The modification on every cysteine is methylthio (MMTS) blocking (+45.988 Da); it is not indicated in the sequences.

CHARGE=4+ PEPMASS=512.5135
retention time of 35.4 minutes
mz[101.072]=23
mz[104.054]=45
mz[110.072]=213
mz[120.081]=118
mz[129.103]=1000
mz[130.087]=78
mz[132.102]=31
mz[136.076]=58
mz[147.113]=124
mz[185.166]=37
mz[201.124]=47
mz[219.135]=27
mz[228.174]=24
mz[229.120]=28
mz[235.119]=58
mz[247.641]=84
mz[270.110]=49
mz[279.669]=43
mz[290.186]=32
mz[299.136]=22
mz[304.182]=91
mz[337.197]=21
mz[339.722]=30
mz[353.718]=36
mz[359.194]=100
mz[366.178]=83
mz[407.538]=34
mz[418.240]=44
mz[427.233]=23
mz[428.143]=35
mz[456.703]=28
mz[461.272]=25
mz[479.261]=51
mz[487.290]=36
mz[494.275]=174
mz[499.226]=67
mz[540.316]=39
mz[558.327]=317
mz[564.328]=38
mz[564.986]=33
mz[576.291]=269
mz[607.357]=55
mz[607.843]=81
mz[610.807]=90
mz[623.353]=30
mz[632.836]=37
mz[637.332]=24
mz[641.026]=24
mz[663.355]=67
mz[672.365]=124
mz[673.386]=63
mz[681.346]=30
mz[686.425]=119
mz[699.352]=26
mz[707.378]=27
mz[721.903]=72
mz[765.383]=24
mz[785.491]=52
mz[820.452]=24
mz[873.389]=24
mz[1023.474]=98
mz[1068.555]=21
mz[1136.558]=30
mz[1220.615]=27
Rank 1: HPSYTLKPGDMFSVKPDK (99%)
Mods: none | Calculated mass: 2046.0244 Da | Explained intensity: 45% | Bonds covered: 9 of 17 | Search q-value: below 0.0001 | Source protein: Small ribosomal subunit protein uS4m (NAM9, P27929) | Organism: Saccharomyces cerevisiae | Precursor neutral mass: 2046.025 Da
Fragment assignments:
mz[101.072]=23 <unknown>
mz[104.054]=45 <imm(M)>
mz[110.072]=213 <imm(H)>
mz[120.081]=118 <imm(F)>
mz[129.103]=1000 <y1-18>
mz[130.087]=78 <y1-17>
mz[132.102]=31 <unknown>
mz[136.076]=58 <imm(Y)>
mz[147.113]=124 <y1>
mz[185.166]=37 <unknown>
mz[201.124]=47 <unknown>
mz[219.135]=27 <unknown>
mz[228.174]=24 <unknown>
mz[229.120]=28 <unknown>
mz[235.119]=58 <b2>
mz[247.641]=84 <unknown>
mz[270.110]=49 <int PGD>
mz[279.669]=43 <unknown>
mz[290.186]=32 <unknown>
mz[299.136]=22 <unknown>
mz[304.182]=91 <unknown>
mz[337.197]=21 <y6^2>
mz[339.722]=30 <unknown>
mz[353.718]=36 <unknown>
mz[359.194]=100 <y3>
mz[366.178]=83 <unknown>
mz[407.538]=34 <y11^3>
mz[418.240]=44 <unknown>
mz[427.233]=23 <unknown>
mz[428.143]=35 <unknown>
mz[456.703]=28 <unknown>
mz[461.272]=25 <unknown>
mz[479.261]=51 <unknown>
mz[487.290]=36 <y4>
mz[494.275]=174 <unknown>
mz[499.226]=67 <unknown>
mz[540.316]=39 <unknown>
mz[558.327]=317 <unknown>
mz[564.328]=38 <unknown>
mz[564.986]=33 <unknown>
mz[576.291]=269 <unknown>
mz[607.357]=55 <unknown>
mz[607.843]=81 <unknown>
mz[610.807]=90 <y11^2>
mz[623.353]=30 <unknown>
mz[632.836]=37 <unknown>
mz[637.332]=24 <y17^3>
mz[641.026]=24 <unknown>
mz[663.355]=67 <unknown>
mz[672.365]=124 <unknown>
mz[673.386]=63 <y6>
mz[681.346]=30 <b6-18>
mz[686.425]=119 <unknown>
mz[699.352]=26 <b6>
mz[707.378]=27 <unknown>
mz[721.903]=72 <unknown>
mz[765.383]=24 <unknown>
mz[785.491]=52 <unknown>
mz[820.452]=24 <y7>
mz[873.389]=24 <unknown>
mz[1023.474]=98 <unknown>
mz[1068.555]=21 <unknown>
mz[1136.558]=30 <unknown>
mz[1220.615]=27 <y11>

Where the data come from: Organism of origin: Saccharomyces cerevisiae. Conditions of this sample: material: mitochondria; method: Orbitrap Exploris 480, DDA positive mode. For digestion, trypsin was used.